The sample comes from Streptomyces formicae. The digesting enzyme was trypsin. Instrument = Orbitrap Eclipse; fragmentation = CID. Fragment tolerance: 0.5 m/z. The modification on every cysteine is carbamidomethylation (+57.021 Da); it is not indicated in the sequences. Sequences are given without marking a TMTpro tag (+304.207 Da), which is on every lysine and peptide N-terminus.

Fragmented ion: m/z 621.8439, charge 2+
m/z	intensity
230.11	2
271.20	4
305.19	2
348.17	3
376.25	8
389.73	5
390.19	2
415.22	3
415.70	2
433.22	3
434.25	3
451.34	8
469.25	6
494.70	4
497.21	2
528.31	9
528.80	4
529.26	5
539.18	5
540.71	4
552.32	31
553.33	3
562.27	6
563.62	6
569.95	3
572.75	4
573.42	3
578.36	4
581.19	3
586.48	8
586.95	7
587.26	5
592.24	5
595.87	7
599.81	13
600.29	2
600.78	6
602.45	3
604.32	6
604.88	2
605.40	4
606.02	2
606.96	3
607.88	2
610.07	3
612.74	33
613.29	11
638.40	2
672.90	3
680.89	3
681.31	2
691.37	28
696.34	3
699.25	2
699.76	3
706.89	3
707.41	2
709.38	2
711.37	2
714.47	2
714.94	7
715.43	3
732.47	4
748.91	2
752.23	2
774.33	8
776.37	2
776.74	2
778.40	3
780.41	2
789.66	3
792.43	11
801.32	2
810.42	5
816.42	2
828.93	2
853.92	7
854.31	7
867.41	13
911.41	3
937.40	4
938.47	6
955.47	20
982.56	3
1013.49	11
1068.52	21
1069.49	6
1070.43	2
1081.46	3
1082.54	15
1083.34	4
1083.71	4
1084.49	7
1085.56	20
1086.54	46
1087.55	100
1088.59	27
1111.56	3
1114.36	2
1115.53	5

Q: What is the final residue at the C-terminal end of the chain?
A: R (arginine).

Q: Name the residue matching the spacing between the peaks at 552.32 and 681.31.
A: Measured gap 128.99 versus residue mass 129.04: a match to glutamate (E).

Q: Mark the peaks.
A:
451.34  y3
552.32  y4
681.31  y5
867.41  y6
376.25  b1
562.27  b2
691.37  b3
792.43  b4
955.47  b5
1068.52  b6
271.20  y2-NH3
433.22  y3-H2O
774.33  b4-H2O
937.40  b5-H2O
348.17  a1
612.74  p-H2O^2
553.33  y4 isotope
1069.49  b6 isotope

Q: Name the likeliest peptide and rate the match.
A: AWETYLR (prob. 99%)